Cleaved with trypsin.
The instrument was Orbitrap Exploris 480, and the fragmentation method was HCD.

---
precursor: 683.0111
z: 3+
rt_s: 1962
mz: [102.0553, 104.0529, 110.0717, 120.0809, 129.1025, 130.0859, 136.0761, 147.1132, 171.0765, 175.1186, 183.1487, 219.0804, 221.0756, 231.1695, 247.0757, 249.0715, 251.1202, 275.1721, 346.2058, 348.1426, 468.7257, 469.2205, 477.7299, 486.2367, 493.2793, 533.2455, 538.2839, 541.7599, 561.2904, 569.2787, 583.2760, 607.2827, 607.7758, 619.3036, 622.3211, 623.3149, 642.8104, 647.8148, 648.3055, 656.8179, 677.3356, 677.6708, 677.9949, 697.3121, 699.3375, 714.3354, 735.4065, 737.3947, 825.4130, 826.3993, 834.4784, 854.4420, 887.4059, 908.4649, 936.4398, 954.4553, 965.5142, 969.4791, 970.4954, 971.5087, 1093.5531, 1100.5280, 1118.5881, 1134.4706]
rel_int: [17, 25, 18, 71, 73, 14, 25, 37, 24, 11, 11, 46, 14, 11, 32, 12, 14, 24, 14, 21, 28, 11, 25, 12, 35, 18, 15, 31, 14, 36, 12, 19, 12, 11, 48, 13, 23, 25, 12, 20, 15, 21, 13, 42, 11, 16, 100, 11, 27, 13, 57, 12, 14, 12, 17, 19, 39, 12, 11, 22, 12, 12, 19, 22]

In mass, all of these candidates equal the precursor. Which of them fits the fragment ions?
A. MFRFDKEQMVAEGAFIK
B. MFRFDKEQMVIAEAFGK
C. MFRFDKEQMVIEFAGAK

Answer: C
Matched b and y ions by option: 12 for A, 13 for B and 15 for C.

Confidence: firm
Peaks accounted for: 147.1132 y1, 275.1721 y3, 346.2058 y4, 493.2793 y5, 622.3211 y6, 735.4065 y7, 834.4784 y8, 965.5142 y9, 697.3121 b5, 825.4130 b6, 954.4553 b7, 477.7299 b7²⁺, 541.7599 b8²⁺, 607.2827 b9²⁺, 656.8179 b10²⁺, 129.1025 y1-H2O, 130.0859 y1-NH3, 538.2839 y10-H2O²⁺, 936.4398 b7-H2O, 468.7257 b7-H2O²⁺, 469.2205 b7-NH3²⁺, 533.2455 b8-NH3²⁺, 647.8148 b10-H2O²⁺, 648.3055 b10-NH3²⁺, 251.1202 a2, 677.3356 prec-NH3³⁺, 102.0553 E immonium, 104.0529 M immonium, 120.0809 F immonium, 677.6708 prec-NH3³⁺+i